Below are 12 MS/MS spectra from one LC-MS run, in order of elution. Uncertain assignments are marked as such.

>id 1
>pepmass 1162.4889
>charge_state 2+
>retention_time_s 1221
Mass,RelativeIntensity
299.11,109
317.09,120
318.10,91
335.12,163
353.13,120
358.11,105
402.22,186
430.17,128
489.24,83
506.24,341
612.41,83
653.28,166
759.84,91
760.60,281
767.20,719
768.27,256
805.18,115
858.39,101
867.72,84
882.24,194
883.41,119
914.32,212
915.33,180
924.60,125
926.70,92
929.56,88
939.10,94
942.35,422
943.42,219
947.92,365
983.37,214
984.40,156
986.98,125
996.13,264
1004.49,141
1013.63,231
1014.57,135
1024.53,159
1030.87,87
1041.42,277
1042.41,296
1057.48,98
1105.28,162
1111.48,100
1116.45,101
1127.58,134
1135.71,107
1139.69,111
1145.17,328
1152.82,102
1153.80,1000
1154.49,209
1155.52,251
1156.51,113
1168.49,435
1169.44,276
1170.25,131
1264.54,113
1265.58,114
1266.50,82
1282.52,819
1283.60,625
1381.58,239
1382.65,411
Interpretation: GGSDLC[Carbamidomethyl]SQHVN[Deamidated]GQTDNFGNC[Carbamidomethyl]R
Match confidence: 0.55
Could also be: GGSDLC[Carbamidomethyl]SQHVNGQTDNFGNC[Carbamidomethyl]R with an M+1 precursor [0.30]; none of these [0.15]
The extra dalton could be deamidation or an isotope peak.
Assigned peaks for the first candidate: 299.11 = b4-H2O, 317.09 = b4, 335.12 = y2, 402.22 = a5, 430.17 = b5, 506.24 = y4, 653.28 = y5, 760.60 = y13^2, 767.20 = y6, 768.27 = y6 13C, 805.18 = b8, 882.24 = y7, 883.41 = y7 13C, 914.32 = a9, 942.35 = b9, 943.42 = b9 13C, 947.92 = y16^2, 983.37 = y8, 984.40 = y8 13C, 1004.49 = y17^2, 1041.42 = b10, 1111.48 = y9, 1153.80 = precursor-H2O^2, 1168.49 = y10, 1169.44 = y10 13C, 1382.65 = y12

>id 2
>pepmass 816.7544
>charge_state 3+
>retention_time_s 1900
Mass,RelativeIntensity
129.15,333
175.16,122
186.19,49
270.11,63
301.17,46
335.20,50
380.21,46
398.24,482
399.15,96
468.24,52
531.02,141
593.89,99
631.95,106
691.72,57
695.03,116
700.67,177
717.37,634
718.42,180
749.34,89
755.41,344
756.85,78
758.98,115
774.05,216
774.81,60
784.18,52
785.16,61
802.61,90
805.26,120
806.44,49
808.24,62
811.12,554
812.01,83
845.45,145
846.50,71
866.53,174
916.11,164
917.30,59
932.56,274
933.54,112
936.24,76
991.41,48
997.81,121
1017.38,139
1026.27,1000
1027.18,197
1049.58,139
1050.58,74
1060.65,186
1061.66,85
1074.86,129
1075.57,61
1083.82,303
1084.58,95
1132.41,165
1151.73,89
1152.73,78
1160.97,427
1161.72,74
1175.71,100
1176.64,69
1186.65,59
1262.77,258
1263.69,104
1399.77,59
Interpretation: KGPN[Deamidated]GYGFNLHSDKSKPGQFIR
Match confidence: 0.95
Could also be: none
Monoisotopic mass: 2447.2346 Da
Residues the ladder does not order: G7-N9, P17-I21
Assigned peaks: 175.16 = y1, 186.19 = b2, 380.21 = b4-H2O, 398.24 = b4, 399.15 = b4 13C, 531.02 = y9^2, 593.89 = b11^2, 631.95 = y11^2, 695.03 = b13^2, 700.67 = y12^2, 717.37 = y6, 718.42 = y6 13C, 755.41 = y20^3, 756.85 = y13^2, 758.98 = b14^2 or b21^3, 774.05 = y21^3, 802.61 = b15^2, 811.12 = precursor-H2O^3, 845.45 = y7, 846.50 = y7 13C, 866.53 = b16^2, 916.11 = y16^2, 932.56 = y8, 933.54 = y8 13C, 997.81 = y17^2, 1026.27 = y18^2, 1049.58 = b10, 1050.58 = b10 13C, 1060.65 = y9, 1061.66 = y9 13C, 1083.82 = y19^2, 1132.41 = y20^2, 1151.73 = y21-H2O^2, 1160.97 = y21^2, 1175.71 = y10, 1176.64 = y10 13C, 1186.65 = b11, 1262.77 = y11, 1263.69 = y11 13C, 1399.77 = y12

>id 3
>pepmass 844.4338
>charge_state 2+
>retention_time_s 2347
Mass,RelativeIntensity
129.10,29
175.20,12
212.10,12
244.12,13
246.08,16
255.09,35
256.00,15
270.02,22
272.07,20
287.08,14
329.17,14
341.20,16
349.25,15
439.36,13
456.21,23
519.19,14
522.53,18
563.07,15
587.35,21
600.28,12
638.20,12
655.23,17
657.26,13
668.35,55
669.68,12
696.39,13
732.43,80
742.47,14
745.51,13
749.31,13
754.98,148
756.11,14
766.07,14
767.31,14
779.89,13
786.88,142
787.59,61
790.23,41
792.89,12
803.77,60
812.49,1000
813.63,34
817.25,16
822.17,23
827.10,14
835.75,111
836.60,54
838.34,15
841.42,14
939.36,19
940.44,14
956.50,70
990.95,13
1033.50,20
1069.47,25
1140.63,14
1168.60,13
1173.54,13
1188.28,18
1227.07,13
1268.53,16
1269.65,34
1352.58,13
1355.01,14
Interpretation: N[Deamidated]GNVLREGDLVTM[Oxidation]PR
Match confidence: 0.90
Could also be: none
Monoisotopic mass: 1686.8359 Da
Residues the ladder does not order: G2-D9, V11-T12, M13-R15
Assigned peaks: 255.09 = y2-NH3, 270.02 = b3-NH3, 732.43 = y6, 786.88 = y14^2, 835.75 = precursor-H2O^2, 956.50 = b9, 1069.47 = b10, 1269.65 = b12

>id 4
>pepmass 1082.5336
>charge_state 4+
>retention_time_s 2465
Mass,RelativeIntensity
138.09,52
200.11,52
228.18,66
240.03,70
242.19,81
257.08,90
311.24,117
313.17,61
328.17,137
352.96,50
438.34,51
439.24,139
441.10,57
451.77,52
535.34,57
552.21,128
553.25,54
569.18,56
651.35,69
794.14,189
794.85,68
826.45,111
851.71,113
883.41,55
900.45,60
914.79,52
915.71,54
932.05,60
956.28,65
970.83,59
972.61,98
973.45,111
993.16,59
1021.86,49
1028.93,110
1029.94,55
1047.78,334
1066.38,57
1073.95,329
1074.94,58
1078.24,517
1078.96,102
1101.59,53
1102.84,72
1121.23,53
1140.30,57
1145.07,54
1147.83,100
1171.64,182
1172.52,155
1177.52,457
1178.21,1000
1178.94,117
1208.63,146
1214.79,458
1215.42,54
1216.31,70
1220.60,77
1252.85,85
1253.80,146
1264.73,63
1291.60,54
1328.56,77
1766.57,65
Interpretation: QAQQIVQPQSPLVDSQRKPGC[Carbamidomethyl]YDN[Deamidated]GKHYQINQQWER with an M+2 precursor
Match confidence: 0.85
Could also be: none of these [0.15]
Monoisotopic mass: 4324.0832 Da
Residues the ladder does not order: Q1-A2, Q4-I5, V6-Q7, Q9-D14, S15-K18, P19-D23, G25-H27, I30-R36
Assigned peaks: 200.11 = b2, 311.24 = b3-NH3, 328.17 = b3, 439.24 = b4-NH3, 552.21 = b5-NH3, 553.25 = b5-NH3 13C, 569.18 = b5, 651.35 = b6-NH3, 794.14 = y12^2, 851.71 = y13^2, 932.05 = y22^3, 973.45 = y7, 1101.59 = y8, 1145.07 = y28^3, 1147.83 = y18^2, 1171.64 = y29-H2O^3 or y29-NH3^3, 1177.52 = y29^3, 1264.73 = y9

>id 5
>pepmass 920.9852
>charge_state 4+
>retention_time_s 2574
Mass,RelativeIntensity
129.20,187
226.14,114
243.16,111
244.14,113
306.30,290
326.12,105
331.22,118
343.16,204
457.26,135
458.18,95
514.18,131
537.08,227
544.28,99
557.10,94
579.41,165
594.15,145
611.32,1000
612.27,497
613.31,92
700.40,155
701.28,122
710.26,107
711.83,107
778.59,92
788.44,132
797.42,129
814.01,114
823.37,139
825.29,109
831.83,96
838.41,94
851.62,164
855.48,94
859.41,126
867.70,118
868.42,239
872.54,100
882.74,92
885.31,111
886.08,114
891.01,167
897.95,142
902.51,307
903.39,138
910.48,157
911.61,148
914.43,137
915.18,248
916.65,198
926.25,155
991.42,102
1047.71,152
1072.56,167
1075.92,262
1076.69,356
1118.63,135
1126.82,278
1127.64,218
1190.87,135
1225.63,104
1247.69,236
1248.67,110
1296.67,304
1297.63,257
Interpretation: KKTADGVTLTGINQTGDQALQNKPSSDLSVPGNPAR with an M+2 precursor
Match confidence: 0.80
Could also be: KKTADGVTLTGINQTGDQALQN[Deamidated]KPSSDLSVPGNPAR with an M+1 precursor [0.10]; KKTADGVTLTGIN[Deamidated]QTGDQALQNKPSSDLSVPGNPAR with an M+1 precursor [0.05]
The extra dalton could be deamidation or an isotope peak.
Assigned peaks for the first candidate: 129.20 = b2^2, 306.30 = y6^2, 343.16 = y3, 457.26 = y4, 514.18 = y5, 537.08 = b11^2, 544.28 = b5, 611.32 = y6, 612.27 = y6 13C, 700.40 = b7, 710.26 = y7, 797.42 = y8, 910.48 = y9, 914.43 = b9, 915.18 = b18^2, 926.25 = y18^2, 1047.71 = y20^2, 1072.56 = b11, 1075.92 = y21^2, 1126.82 = y22^2, 1190.87 = y23^2, 1247.69 = y24^2, 1296.67 = y13, 1297.63 = y13 13C

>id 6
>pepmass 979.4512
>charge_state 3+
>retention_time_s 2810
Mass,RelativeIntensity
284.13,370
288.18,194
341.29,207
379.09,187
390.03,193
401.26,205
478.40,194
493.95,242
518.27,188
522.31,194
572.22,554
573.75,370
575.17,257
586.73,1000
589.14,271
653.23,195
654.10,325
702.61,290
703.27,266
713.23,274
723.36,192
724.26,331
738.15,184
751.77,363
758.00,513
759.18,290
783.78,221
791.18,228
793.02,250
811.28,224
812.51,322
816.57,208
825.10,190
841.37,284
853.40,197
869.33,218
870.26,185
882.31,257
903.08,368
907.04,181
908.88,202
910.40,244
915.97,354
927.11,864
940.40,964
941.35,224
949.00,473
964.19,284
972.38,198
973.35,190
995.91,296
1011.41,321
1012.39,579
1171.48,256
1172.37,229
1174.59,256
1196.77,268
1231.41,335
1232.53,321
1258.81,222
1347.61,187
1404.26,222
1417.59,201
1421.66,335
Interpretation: RLSTEHSSGSEYSPADGYAAFNNVYGR with an M+1 precursor
Match confidence: 0.85
Could also be: none of these [0.15]
Monoisotopic mass: 2934.3169 Da
Residues the ladder does not order: L2-E5, S8-G9, S10-E11, Y12-S13, A15-D16, F21-R27
Assigned peaks: 478.40 = b9^2, 586.73 = b11^2, 724.26 = b6, 758.00 = y14^2, 783.78 = y22^3, 811.28 = b7, 869.33 = y7, 927.11 = y26^3, 940.40 = y8, 941.35 = y8 13C, 1011.41 = y9, 1171.48 = b11, 1172.37 = b11 13C, 1174.59 = y10, 1231.41 = y11, 1232.53 = y11 13C, 1417.59 = y13, 1421.66 = b13

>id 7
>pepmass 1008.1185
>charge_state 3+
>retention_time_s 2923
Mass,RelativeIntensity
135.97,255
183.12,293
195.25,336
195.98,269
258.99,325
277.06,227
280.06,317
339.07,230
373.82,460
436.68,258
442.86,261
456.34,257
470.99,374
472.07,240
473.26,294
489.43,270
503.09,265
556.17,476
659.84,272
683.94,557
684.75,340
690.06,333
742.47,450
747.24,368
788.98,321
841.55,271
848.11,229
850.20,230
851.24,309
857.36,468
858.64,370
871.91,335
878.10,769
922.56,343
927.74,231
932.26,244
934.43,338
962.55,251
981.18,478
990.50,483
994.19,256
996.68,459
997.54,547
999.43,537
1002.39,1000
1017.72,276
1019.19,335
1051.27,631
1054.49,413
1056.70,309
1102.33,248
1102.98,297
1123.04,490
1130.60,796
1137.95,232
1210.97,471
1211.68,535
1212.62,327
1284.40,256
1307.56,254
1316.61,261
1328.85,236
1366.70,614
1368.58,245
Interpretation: EM[Oxidation]DPIC[Carbamidomethyl]GTN[Deamidated]GKSYANPC[Carbamidomethyl]IFC[Carbamidomethyl]SEKLGR with an M+1 precursor
Match confidence: 0.70
Could also be: EM[Oxidation]DPIC[Carbamidomethyl]GTNGKSYAN[Deamidated]PC[Carbamidomethyl]IFC[Carbamidomethyl]SEKLGR with an M+1 precursor [0.20]
Assigned peaks for the first candidate: 135.97 = immonium Y, 277.06 = b2, 456.34 = y4-NH3, 473.26 = y4, 683.94 = y11^2, 994.19 = y17^2, 996.68 = y8, 1051.27 = y18^2, 1102.33 = y19^2, 1130.60 = y20^2, 1210.97 = y21^2 or b21^2, 1307.56 = b12, 1366.70 = y11

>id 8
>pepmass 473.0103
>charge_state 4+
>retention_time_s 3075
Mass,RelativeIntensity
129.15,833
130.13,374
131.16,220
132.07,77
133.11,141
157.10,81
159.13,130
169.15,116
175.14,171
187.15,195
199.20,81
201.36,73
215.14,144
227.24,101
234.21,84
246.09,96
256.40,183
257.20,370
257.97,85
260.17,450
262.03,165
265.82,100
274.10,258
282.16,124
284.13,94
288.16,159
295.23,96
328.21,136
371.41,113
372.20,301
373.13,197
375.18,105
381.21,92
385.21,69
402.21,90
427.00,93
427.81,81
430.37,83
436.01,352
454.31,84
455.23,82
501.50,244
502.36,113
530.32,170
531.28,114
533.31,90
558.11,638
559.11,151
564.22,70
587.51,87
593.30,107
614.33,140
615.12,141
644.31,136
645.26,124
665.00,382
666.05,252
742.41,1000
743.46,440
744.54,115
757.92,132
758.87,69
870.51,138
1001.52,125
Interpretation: LC[Carbamidomethyl]TWTILMKPDQKVR
Match confidence: 0.99
Could also be: none
Monoisotopic mass: 1888.0063 Da
Residues the ladder does not order: L1-T3, T5-I6, P10-D11, K13-V14
Assigned peaks: 157.10 = y1-H2O, 159.13 = immonium W, 175.14 = y1, 246.09 = a2, 265.82 = y4^2, 274.10 = b2 or y2, 372.20 = y9^3 or y6^2, 375.18 = b3, 385.21 = y3-NH3, 402.21 = y3, 436.01 = y7^2, 501.50 = y8^2 or b8-H2O^2, 530.32 = y4, 558.11 = y9^2, 644.31 = b5-H2O, 665.00 = y11^2, 742.41 = y6, 743.46 = y6 13C, 757.92 = y12^2, 870.51 = y7, 1001.52 = y8

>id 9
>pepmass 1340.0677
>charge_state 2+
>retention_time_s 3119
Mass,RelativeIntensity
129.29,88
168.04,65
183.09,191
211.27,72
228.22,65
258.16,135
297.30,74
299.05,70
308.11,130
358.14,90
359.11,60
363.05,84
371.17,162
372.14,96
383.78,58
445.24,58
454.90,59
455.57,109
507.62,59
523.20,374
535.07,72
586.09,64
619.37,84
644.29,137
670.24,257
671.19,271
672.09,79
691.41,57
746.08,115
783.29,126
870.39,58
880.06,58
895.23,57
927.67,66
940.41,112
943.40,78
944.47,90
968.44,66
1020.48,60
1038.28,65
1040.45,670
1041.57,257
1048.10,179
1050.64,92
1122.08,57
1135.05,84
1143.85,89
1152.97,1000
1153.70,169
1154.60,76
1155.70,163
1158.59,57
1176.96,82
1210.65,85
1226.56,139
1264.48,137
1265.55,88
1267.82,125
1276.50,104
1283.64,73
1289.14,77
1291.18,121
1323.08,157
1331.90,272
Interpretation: EMDPIC[Carbamidomethyl]GTNGKSYAN[Deamidated]PC[Carbamidomethyl]IFC[Carbamidomethyl]SEK
Match confidence: 0.50
Could also be: EMDPIC[Carbamidomethyl]GTN[Deamidated]GKSYANPC[Carbamidomethyl]IFC[Carbamidomethyl]SEK [0.35]; none of these [0.15]
These differ only in where the modification sits.
Assigned peaks for the first candidate: 258.16 = y2-H2O, 358.14 = b3-H2O, 363.05 = y3, 445.24 = a4, 523.20 = y4, 586.09 = b5, 670.24 = y5, 746.08 = b6, 783.29 = y6, 943.40 = y7, 1040.45 = y8, 1041.57 = y8 13C, 1152.97 = y20^2, 1155.70 = y9, 1226.56 = y10

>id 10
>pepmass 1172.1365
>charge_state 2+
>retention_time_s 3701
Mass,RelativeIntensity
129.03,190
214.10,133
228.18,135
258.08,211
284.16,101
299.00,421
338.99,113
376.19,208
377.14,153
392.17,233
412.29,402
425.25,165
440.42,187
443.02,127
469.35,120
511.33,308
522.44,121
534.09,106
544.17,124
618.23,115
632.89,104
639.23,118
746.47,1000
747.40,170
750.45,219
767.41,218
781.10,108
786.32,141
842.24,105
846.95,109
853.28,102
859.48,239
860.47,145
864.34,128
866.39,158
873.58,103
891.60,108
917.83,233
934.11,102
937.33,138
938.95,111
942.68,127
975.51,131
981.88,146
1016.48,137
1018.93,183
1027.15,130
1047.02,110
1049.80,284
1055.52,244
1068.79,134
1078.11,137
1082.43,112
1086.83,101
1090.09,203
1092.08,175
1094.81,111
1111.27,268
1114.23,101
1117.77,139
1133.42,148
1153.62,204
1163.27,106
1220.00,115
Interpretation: AVQLVQQVASSN[Deamidated]GSILPSGLSASK with an M+1 precursor
Match confidence: 0.90
Could also be: none
Monoisotopic mass: 2341.2489 Da
Residues the ladder does not order: A1-V2, S10-I15, P17-L20, S21-K24
Assigned peaks: 129.03 = y1-H2O, 299.00 = b3, 392.17 = y4, 412.29 = b4, 511.33 = b5, 639.23 = b6, 746.47 = y8, 747.40 = y8 13C, 750.45 = b7-NH3, 767.41 = b7, 859.48 = y9, 860.47 = y9 13C, 866.39 = b8, 937.33 = b9, 1086.83 = y22^2

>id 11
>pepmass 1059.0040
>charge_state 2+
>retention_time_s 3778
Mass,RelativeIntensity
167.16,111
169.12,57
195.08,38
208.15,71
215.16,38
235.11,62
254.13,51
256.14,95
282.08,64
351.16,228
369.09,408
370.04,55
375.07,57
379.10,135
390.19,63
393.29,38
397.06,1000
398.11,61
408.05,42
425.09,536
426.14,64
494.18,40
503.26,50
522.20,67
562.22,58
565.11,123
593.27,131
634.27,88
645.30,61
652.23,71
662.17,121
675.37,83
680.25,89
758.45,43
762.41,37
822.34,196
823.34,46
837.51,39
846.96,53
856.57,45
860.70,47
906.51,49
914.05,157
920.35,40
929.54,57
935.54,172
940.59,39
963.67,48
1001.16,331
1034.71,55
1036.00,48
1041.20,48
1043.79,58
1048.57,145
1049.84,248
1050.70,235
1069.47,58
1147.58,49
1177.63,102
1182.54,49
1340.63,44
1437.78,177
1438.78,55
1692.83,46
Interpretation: [Formyl]-DSGHPASPYEIIFLRDSQG
Match confidence: 0.50
Could also be: DS[Formyl]GHPASPYEIIFLRDSQG [0.25]; DSGHPAS[Formyl]PYEIIFLRDSQG [0.15]; none of these [0.10]
These differ only in where the modification sits.
Assigned peaks for the first candidate: 397.06 = a4, 425.09 = b4, 426.14 = b4 13C, 494.18 = a5, 522.20 = b5, 562.22 = y5, 565.11 = a6, 593.27 = b6, 652.23 = a7, 662.17 = b7-H2O, 675.37 = y6, 680.25 = b7, 822.34 = y7, 823.34 = y7 13C, 846.96 = y15^2, 906.51 = y16-H2O^2, 914.05 = b16^2, 935.54 = y8, 1048.57 = y9, 1049.84 = precursor-H2O^2, 1069.47 = b10, 1177.63 = y10, 1182.54 = b11, 1340.63 = y11, 1437.78 = y12, 1438.78 = y12 13C, 1692.83 = y15

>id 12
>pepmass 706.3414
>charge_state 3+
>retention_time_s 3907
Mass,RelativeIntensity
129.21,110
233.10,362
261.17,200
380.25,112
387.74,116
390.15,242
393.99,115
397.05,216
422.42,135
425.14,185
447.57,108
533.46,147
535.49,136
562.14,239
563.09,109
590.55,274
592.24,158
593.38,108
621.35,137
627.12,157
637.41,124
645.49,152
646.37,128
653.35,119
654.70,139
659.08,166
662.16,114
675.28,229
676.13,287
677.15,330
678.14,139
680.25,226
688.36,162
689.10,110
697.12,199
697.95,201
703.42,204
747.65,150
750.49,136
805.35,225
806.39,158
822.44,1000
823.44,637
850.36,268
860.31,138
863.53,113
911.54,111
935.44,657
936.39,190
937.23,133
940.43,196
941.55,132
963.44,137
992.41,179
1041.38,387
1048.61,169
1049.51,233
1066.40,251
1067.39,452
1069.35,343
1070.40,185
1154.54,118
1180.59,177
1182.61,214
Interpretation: [Formyl]-DSGHPASPYEIIFLRDSQG
Match confidence: 0.45
Could also be: DS[Formyl]GHPASPYEIIFLRDSQG [0.15]; none of these [0.40]
These differ only in where the modification sits.
Assigned peaks for the first candidate: 425.14 = b4, 535.49 = b10^2, 562.14 = y5, 563.09 = y5 13C, 592.24 = b11^2, 675.28 = y6, 680.25 = b7, 805.35 = y7-NH3, 822.44 = y7, 823.44 = y7 13C, 935.44 = y8, 936.39 = y8 13C, 940.43 = b9, 941.55 = b9 13C, 1048.61 = y9, 1069.35 = b10, 1070.40 = b10 13C, 1182.61 = b11

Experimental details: Sample species: Sus scrofa domesticus. Extracellular vesicles isolated by differential ultracentrifugation and 0.22 µm filtration; lysed in 8 M urea, trypsin digested; nano-LC C18 75 min gradient on UltiMate 3000 coupled to Orbitrap Fusion Lumos, positive mode, data-dependent acquisition. The proteins underwent trypsin digestion. The spectra were recorded with HCD fragmentation. Low-resolution MS/MS; allow 0.5 m/z on fragment masses.